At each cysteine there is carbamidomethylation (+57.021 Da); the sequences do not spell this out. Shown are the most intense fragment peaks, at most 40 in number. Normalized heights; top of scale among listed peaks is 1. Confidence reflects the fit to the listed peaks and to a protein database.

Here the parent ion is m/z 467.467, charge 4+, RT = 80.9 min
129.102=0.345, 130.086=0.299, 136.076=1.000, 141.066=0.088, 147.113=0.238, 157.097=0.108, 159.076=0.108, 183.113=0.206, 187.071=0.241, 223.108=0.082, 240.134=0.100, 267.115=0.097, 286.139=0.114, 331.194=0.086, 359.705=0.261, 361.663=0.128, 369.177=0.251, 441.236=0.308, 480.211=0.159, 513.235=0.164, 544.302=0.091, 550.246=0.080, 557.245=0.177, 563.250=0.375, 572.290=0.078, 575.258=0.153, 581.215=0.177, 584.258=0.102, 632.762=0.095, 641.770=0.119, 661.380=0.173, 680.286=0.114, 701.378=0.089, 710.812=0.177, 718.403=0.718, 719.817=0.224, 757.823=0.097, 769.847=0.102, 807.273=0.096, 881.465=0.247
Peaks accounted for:
immonium Y: 136.076
y7: 718.403
a2: 129.102
y8^2: 441.236
y1-17: 130.086
y7^2: 359.705
y8: 881.465
int(GE): 187.071
y1: 147.113
y6: 661.380
y11^2: 641.770
b3: 286.139
b2: 157.097
int(GE-28): 159.076
y11-18^2: 632.762
y7-17: 701.378
y6^2: 331.194
Best candidate: VGEVTVDMMYGGMRGIK, carrying an aluminium ion in place of three protons (+23.958 Da) at an undetermined site
Confidence in the match: weak, 40%
Alternative assignments: n/a
Neutral mass: 1865.839 Da

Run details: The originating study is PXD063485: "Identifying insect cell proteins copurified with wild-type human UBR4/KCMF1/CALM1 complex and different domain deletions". In terms of species, the sample is from Trichoplusia ni. Recorded for this sample: strain: High Five cells; material: purified recombinant human UBR4/KCMF1/CALM1 complex with copurified insect proteins; extract: HisTrap affinity and size-exclusion purification. Enzyme: trypsin. The instrument was Orbitrap Exploris 480, and the fragmentation method was HCD.